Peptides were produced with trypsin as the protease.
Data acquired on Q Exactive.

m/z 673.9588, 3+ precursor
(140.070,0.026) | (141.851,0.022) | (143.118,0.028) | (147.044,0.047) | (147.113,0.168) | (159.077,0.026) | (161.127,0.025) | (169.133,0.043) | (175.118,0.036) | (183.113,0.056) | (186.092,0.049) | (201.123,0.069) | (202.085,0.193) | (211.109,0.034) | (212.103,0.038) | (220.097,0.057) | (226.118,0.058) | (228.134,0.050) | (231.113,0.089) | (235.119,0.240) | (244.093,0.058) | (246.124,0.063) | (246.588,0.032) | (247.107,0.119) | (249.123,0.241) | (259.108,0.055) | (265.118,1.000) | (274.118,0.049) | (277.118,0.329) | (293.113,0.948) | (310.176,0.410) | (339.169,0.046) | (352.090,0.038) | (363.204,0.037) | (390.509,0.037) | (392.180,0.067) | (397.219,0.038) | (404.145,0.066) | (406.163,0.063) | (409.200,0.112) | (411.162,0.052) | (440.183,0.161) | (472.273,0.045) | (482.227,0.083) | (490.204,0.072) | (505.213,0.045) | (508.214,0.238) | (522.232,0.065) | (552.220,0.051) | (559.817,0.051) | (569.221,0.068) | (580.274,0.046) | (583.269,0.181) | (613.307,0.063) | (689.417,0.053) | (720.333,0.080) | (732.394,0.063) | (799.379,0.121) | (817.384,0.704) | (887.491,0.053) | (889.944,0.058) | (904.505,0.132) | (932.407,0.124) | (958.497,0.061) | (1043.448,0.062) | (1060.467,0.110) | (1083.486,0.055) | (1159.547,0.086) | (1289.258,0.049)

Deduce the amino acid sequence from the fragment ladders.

The precursor at m/z 673.9588 with charge 3+ has a neutral mass of 2018.855 Da.

The y-ion series, read from the C-terminus, with a start of 19.018 (water plus a proton):
y1 147.113: +128.095 = K
y2 310.176: +163.063 = Y
y4 482.227: +172.051 = a gap consistent with D + G
y5 583.269: +101.042 = T
y6 720.333: +137.064 = H
y7 817.384: +97.051 = P
y8 932.407: +115.023 = D
y9 1060.467: +128.060 = Q
y10 1159.547: +99.080 = V
Spacing between the final y ion and MH+: 860.31 = residues not identified by this step

b series from the N-terminal end, starting value H+ (1.007):
b2 293.113: +292.106 = a gap consistent with E + Y
b3 440.183: +147.070 = F
b4 569.221: +129.038 = E

Across the two ladders, b 569.221 to the complement of y 1159.547: 292.10 = a gap consistent with E + Y

These singly charged ions give only part of the sequence: <292.106>FE<292.10>VQDPHT<172.051>YK.

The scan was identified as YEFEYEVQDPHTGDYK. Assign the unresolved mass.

YE weighs 292.106, for the gap of 292.106.
YE weighs 292.106, for the gap of 292.10.
GD weighs 172.048, for the gap of 172.051.
Whole peptide: calculated 2018.853 Da, measured 2018.855.

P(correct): 0.99
Matched peaks:
147.113	y1+
159.077	TG internal
228.134	VQ internal
235.119	PH internal
244.093	QD internal
249.123	EF-CO internal
259.108	EF-H2O internal
265.118	a2+
277.118	EF internal
293.113	b2+
310.176	y2+
392.180	YEV internal
406.163	EFE internal
409.200	y7++
411.162	HTGD internal
440.183	b3+
482.227	y4+
508.214	PHTGD internal
522.232	y9-NH3++
569.221	b4+
580.274	y10++
583.269	y5+
720.333	y6+
799.379	y7-H2O+
817.384	y7+
932.407	y8+
1043.448	y9-NH3+
1060.467	y9+
1159.547	y10+